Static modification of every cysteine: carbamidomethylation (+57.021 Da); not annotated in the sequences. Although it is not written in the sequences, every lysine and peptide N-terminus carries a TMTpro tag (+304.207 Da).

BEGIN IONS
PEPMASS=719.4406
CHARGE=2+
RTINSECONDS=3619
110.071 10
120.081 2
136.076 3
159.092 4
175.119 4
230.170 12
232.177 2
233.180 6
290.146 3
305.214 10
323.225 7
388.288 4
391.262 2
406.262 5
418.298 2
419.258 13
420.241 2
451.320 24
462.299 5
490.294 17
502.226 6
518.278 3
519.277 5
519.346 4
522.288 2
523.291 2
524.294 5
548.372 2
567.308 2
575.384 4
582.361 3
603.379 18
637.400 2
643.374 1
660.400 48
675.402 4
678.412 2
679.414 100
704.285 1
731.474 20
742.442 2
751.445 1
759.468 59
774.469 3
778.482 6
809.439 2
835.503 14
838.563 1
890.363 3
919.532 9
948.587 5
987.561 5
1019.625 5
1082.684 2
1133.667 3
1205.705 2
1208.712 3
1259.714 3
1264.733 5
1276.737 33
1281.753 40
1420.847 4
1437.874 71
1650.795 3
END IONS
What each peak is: y1 +K = 451.320, y2 +M = 582.361, y3 +P = 679.414, y4 +V = 778.482, y5 +G = 835.503, y6 +L = 948.587, y7 +A = 1019.625, b1 +N = 419.258, b2 +A = 490.294, b3 +L = 603.379, b4 +G = 660.400, b5 +V = 759.468, b7 +PM = 987.561, b4-NH3 = 643.374, b5-NH3 = 742.442, a1 = 391.262, a2 = 462.299, a3 = 575.384, a5 = 731.474, parent = 1437.874, cleaved tag = 305.214
Possible peptides:
  NALGVPMK: almost certain, 99%
Formula: C52[13C]14H114N12[15N]4O16S
Precursor error: -0.3 ppm
Matched intensity: 66%
Species: Rattus norvegicus
Precursor neutral mass: 1436.867 Da
Order not shown by the fragments: none

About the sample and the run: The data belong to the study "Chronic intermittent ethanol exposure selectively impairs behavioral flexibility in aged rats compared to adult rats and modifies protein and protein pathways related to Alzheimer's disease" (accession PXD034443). Organism of origin: Rattus norvegicus. The sample: material: hippocampus; time: young adult (8 weeks old at start); tmt mix: ethanol gavage and water gavage rats; fraction: 15. Protein digestion was performed with trypsin. Instrument: Q Exactive HF.